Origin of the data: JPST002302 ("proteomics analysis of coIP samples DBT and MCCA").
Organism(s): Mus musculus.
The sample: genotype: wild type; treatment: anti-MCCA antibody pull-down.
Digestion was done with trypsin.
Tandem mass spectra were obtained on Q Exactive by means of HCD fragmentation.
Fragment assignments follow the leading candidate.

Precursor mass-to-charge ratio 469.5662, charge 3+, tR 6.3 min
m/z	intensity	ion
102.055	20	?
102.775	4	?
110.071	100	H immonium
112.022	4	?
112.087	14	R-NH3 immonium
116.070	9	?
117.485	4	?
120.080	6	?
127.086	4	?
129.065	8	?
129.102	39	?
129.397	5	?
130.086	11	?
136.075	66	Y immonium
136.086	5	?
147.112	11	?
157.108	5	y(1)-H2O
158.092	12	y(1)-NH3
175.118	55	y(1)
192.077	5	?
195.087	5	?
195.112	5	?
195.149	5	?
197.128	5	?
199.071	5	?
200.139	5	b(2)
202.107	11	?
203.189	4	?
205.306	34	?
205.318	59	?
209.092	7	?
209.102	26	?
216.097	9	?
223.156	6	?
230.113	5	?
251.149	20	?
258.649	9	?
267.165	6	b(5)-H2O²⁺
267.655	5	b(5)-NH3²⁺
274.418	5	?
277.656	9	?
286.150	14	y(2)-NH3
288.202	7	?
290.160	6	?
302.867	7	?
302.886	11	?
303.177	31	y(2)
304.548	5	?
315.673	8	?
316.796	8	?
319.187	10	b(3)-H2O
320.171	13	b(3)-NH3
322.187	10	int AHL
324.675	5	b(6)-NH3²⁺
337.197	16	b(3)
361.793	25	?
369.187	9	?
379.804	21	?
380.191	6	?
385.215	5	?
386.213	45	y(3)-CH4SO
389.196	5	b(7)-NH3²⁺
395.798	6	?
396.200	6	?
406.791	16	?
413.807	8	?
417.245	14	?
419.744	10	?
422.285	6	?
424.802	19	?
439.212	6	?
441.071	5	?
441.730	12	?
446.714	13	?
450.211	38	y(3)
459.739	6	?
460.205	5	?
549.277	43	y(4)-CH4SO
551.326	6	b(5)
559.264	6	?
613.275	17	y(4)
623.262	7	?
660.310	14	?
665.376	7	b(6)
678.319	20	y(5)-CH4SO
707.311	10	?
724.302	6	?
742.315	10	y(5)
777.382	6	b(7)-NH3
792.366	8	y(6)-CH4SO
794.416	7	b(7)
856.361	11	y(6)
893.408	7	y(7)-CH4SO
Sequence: KAHLTNQ[Deamidated]YM[Oxidation]QR (probable, 90%); else KAHLTN[Deamidated]QYM[Oxidation]QR (outside chance, 5%)
Same sequence; the site is what is uncertain.
Chemical formula: C59H95N19O19S
Theoretical neutral mass: 1405.6772 Da
Precursor error: -0.3 ppm
Bonds covered: 8 of 10
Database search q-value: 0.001
Protein: Polyadenylate-binding protein (Pabpc4, Q6PHQ9)
Protein's organism: Mus musculus
Neutral mass: 1405.677 Da